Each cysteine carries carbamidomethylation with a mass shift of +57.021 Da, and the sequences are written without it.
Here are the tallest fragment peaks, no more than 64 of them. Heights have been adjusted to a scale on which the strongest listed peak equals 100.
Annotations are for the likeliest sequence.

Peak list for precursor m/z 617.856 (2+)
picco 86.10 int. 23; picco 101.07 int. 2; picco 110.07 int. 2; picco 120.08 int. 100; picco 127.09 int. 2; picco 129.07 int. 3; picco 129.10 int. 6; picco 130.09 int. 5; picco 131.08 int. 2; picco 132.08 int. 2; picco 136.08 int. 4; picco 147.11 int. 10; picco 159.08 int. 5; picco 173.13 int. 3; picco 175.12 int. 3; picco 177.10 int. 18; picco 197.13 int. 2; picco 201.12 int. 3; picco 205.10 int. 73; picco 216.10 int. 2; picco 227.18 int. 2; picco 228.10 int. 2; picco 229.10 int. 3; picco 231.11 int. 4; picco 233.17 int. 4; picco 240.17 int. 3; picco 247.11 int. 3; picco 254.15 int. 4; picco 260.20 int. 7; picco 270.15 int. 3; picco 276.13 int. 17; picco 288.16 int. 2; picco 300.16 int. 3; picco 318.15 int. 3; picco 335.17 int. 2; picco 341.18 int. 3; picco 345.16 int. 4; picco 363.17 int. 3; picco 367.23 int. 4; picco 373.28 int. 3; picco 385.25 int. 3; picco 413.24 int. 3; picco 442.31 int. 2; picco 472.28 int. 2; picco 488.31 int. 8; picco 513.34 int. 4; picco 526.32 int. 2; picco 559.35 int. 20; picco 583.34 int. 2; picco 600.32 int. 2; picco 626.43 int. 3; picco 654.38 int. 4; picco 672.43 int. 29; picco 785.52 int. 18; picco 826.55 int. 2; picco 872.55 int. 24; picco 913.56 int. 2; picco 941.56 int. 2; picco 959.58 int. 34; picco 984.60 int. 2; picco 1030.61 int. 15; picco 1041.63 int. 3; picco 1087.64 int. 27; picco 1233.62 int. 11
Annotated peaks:
m/z 147.11: y1
m/z 260.20: y2
m/z 373.28: y3
m/z 488.31: y4
m/z 559.35: y5
m/z 672.43: y6
m/z 785.52: y7
m/z 872.55: y8
m/z 959.58: y9
m/z 1030.61: y10
m/z 1087.64: y11
m/z 205.10: b2
m/z 276.13: b3
m/z 363.17: b4
m/z 129.10: y1-H2O
m/z 130.09: y1-NH3
m/z 345.16: b4-H2O
m/z 177.10: a2
m/z 335.17: a4
m/z 101.07: int GA-CO
m/z 129.07: int GA
m/z 131.08: int AS-CO
m/z 159.08: int AS
m/z 173.13: int SL-CO
m/z 201.12: int SL
m/z 216.10: int GAS
m/z 227.18: int LL
m/z 270.15: int SSL-H2O
m/z 288.16: int SSL
m/z 300.16: int LAS[+27.9949]
m/z 385.25: int SLLA
m/z 413.24: int LLAS[+27.9949]
m/z 86.10: immonium L/I
m/z 120.08: immonium F
Possible sequences:
1. FGASSLLAS[+27.9949]LLK (confidence 90%)
Formula: C57H95N13O17; Share of listed intensity explained: 84%; Backbone bonds with an ion: 11 of 11; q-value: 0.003; Precursor neutral mass: 1233.697 Da; Order taken from the database: none

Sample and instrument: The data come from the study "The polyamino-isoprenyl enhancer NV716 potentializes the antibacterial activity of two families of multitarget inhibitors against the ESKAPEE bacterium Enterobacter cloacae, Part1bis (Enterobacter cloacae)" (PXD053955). The sample analysed here came from Enterobacter cloacae. Protease for the digest: trypsin. Data were collected on Q Exactive Plus. The software merged each recognised isotope cluster into one peak at charge 1.